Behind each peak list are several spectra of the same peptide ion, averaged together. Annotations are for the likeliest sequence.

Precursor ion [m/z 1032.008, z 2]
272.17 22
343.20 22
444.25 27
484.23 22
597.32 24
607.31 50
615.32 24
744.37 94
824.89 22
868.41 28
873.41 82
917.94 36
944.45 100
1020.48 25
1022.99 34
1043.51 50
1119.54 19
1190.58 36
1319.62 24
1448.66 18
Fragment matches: 272.17 -> y2+ +PR | 343.20 -> y3+ +A | 444.25 -> y4+ +T | 607.31 -> y5+ +Y | 944.45 -> y8+ +AEH | 1043.51 -> y9+ +V | 1448.66 -> y12+ +EEF | 824.89 -> y14++ +SL | 868.41 -> y15++ +S | 917.94 -> y16++ +V | 615.32 -> b6+ | 744.37 -> b7+ +E | 873.41 -> b8+ +E | 1020.48 -> b9+ +F | 1119.54 -> b10+ +V | 1190.58 -> b11+ +A | 1319.62 -> b12+ +E | 484.23 -> b5-H2O+ | 597.32 -> b6-H2O+ | 1022.99 -> precursor-H2O++
Best hit: LDVSSLEEFVAEHYTAPR
Confidence in the match: near certain
Modifications: none

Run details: Sample origin: Zea mays. Ion dissociation was performed by CID.